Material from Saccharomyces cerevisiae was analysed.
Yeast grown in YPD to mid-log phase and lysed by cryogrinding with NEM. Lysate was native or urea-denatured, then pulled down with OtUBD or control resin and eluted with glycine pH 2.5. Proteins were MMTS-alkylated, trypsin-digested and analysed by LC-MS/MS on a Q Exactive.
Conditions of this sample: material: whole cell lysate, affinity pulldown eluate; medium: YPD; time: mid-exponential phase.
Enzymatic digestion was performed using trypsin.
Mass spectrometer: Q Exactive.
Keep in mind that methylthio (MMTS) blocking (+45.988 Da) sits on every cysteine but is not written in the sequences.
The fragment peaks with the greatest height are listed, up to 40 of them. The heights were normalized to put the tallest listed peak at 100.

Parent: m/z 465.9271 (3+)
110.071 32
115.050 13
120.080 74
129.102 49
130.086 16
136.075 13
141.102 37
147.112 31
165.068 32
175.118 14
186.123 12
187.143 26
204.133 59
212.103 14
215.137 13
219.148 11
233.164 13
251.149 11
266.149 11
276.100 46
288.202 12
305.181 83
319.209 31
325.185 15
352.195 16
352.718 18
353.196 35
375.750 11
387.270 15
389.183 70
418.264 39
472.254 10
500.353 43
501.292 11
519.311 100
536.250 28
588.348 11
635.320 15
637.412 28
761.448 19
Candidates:
1. GGM(+15.99)QIFVKTLTGK: 99%
Mods: oxidation on M3; Formula: C62H106N16O18S; Theoretical neutral mass: 1394.7592 Da; Explained intensity: 51%; Backbone bonds with an ion: 6 of 12; Source protein: Polyubiquitin (UBI4, P0CG63); Order not shown by the fragments: M3-K8
Identified fragments:
* 519.31 = y5
* 305.18 = y3
* 120.08 = imm. F
* 389.18 = internal M(+15.99)QI
* 204.13 = y2
* 129.10 = y1-H2O
* 418.26 = y4
* 147.11 = y1
* 536.25 = internal M(+15.99)QIF
* 130.09 = y1-NH3
* 115.05 = b2
* 186.12 = y2-H2O